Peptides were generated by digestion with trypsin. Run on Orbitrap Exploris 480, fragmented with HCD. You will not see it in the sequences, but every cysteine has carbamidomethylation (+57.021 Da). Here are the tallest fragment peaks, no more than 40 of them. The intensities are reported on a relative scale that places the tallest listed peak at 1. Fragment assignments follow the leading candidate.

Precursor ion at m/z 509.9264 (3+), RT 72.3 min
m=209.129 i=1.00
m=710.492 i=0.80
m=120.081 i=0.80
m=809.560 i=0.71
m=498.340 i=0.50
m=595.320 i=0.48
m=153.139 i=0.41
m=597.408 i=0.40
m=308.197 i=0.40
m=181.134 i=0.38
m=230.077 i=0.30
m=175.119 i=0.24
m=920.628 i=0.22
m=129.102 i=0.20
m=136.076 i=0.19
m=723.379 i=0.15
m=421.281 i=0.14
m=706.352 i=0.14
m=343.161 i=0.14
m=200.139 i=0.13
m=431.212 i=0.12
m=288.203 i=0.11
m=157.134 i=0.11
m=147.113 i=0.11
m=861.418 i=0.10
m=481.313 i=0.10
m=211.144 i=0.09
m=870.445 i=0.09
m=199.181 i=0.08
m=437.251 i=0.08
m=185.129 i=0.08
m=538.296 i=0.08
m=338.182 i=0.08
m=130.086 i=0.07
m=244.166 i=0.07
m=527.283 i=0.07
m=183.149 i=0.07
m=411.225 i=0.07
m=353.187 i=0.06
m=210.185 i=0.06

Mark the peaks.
{"175.119": "y1 +R", "338.182": "y2 +Y", "437.251": "y3 +V", "538.296": "y4 +T", "595.320": "y5 +G", "723.379": "y6 +Q", "870.445": "y7 +F", "230.077": "b2 +DN", "343.161": "b3 +L", "527.283": "b5 +IA", "706.352": "y6-NH3", "353.187": "y6-H2O++", "120.081": "F immonium", "136.076": "Y immonium"}

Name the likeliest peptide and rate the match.
DNLIAMFQGTVYR - 99%

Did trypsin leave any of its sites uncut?
No.

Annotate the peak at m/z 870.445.
Ion y7 is the peak at m/z 870.445: the last 7 residues (FQGTVYR), charge 1+.

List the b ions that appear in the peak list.
b2, b3 and b5.